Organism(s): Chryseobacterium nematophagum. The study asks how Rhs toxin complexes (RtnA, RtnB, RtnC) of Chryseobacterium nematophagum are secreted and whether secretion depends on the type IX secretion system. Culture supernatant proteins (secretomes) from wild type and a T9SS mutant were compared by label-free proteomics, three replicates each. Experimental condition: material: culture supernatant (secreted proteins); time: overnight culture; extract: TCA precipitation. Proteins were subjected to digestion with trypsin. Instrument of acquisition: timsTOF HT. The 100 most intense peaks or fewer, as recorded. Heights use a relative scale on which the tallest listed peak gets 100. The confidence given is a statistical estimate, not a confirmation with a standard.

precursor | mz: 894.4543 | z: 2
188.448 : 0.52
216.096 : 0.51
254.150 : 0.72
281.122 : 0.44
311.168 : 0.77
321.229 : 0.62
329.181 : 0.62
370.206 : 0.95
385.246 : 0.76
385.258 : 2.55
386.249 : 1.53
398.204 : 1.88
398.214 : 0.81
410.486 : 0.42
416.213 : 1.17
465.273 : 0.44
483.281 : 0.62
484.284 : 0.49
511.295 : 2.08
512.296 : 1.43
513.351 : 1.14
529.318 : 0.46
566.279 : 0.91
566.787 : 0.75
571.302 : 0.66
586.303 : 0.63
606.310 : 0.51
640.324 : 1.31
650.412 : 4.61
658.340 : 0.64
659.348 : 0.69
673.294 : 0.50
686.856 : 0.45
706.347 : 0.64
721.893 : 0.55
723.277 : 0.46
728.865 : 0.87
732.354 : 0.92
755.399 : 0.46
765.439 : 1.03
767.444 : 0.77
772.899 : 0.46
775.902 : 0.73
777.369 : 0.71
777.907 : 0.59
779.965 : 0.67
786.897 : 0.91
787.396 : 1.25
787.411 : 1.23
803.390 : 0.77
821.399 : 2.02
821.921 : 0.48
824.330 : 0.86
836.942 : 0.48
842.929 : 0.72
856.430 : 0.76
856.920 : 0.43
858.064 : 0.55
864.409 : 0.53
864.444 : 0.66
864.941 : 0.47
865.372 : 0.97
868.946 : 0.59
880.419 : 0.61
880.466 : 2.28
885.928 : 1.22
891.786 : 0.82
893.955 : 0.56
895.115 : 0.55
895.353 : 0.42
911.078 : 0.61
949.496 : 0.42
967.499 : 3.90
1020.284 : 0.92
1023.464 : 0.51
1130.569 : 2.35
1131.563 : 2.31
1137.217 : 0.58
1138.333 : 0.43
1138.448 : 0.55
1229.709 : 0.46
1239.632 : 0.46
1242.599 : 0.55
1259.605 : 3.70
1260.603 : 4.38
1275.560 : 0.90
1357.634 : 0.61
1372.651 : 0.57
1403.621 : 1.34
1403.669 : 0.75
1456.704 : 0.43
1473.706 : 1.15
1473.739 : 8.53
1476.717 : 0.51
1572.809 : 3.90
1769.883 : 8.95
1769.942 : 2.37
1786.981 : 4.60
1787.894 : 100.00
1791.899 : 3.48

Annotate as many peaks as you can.
* 385.26 = y3
* 513.35 = y4
* 650.41 = y5
* 765.44 = y6
* 880.47 = y7
* 967.50 = y8
* 1130.57 = y9
* 1259.61 = y10
* 686.86 = y11^2+
* 1473.74 = y12
* 1572.81 = y13
* 216.10 = b2
* 416.21 = b4
* 658.34 = b6
* 821.40 = b7
* 1023.46 = b9
* 1275.56 = b11
* 949.50 = y8-18
* 1456.70 = y12-17
* 728.87 = y12-17^2+
* 777.91 = y13-18^2+
* 398.20 = b4-18
* 511.30 = b5-18
* 640.32 = b6-18
* 803.39 = b7-18
* 1787.89 = parent
* 329.18 = int QVT
* 512.30 = b5-18 iso1
* 1131.56 = y9 iso1
* 1260.60 = y10 iso1

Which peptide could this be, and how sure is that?
SQVTIEYSDDHKPIR
Confidence: confident, 99%

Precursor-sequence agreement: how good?
We calculate m/z 894.4498, so the error is +5.1 ppm.

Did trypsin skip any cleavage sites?
No site was missed.

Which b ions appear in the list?
b2, b4, b6, b7, b9 and b11.

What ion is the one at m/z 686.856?
The ion observed at m/z 686.856 is y11^2+. It represents the last 11 residues (IEYSDDHKPIR), charge 2+.